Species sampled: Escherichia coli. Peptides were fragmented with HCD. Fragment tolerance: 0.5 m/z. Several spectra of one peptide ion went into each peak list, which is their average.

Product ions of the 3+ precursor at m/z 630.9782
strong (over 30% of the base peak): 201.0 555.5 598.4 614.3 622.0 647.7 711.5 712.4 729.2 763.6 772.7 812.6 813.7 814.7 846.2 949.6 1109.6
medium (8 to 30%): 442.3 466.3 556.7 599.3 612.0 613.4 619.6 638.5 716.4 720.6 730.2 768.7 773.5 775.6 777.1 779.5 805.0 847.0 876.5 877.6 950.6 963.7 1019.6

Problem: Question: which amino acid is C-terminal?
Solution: Leucine or isoleucine, L/I.

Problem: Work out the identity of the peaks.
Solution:
442.3	y4
598.4	y6
711.5	y7
812.6	y8
949.6	y9
1109.6	y10
555.5	y10^2+
612.0	y11^2+
729.2	y13^2+
772.7	y14^2+
846.2	y15^2+
201.0	b2
466.3	y9-H2O^2+
716.4	b13-H2O^2+
638.5	b11-H2O^2+ or y12-H2O^2+
647.7	y12^2+ or b11^2+
599.3	y6 isotope
813.7	y8 isotope
950.6	y9 isotope

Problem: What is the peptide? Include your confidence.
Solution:
1. AEM[Oxidation]SYAIC[Carbamidomethyl]HTLGVRPGL (99%)

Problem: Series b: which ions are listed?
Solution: b2.